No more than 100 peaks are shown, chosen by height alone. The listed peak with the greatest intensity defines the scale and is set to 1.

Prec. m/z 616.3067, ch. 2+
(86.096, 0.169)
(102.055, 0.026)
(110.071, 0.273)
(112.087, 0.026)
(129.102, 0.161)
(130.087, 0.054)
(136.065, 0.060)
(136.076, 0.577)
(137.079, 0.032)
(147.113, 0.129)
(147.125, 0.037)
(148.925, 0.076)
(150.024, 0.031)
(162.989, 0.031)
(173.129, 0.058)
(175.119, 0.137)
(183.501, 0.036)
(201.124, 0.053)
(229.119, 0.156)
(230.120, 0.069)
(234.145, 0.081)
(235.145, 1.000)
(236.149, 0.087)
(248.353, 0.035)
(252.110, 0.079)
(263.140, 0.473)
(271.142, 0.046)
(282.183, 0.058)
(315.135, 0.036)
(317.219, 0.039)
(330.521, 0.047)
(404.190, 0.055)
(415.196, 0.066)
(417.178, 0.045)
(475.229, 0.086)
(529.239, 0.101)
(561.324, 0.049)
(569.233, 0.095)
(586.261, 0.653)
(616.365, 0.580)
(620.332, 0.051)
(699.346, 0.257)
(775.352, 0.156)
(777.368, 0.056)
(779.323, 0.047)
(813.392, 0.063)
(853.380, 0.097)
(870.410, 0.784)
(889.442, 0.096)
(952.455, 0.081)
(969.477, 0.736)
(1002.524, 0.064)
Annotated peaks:
  235.145 a2
  870.410 y9
  969.477 y10
  586.261 y6
  136.076 imm Y
  263.140 b2
  699.346 y7
  86.096 imm L/I
  129.102 y1-H2O
  147.113 y1
  529.239 y5
  853.380 y9-NH3
  569.233 y6-NH3
  236.149 a2 isotope
  952.455 y10-NH3
  415.196 y4
  813.392 y8
  130.087 y1-NH3
  271.142 int VGN
  137.079 imm Y isotope
Proposed sequence: VYVGNLGNN(-nh3)GNK
Estimated probability: 30%
Runners-up: VYVGNLGNNGN(-nh3)K [30%]; VYVGNLGN(-nh3)NGNK [10%]
These differ only in where the modification sits.

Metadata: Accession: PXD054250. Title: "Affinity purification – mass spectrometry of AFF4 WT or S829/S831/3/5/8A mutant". The biological material was derived from Homo sapiens. The sample: strain: HEK293T; material: cells; treatment: insulin; dose: 100 nM; time: 30 min; extract: anti-FLAG immunoprecipitation. Enzyme: trypsin. Source instrument: Orbitrap Fusion Lumos. Charge deconvolution was applied to those fragments whose charge was readable.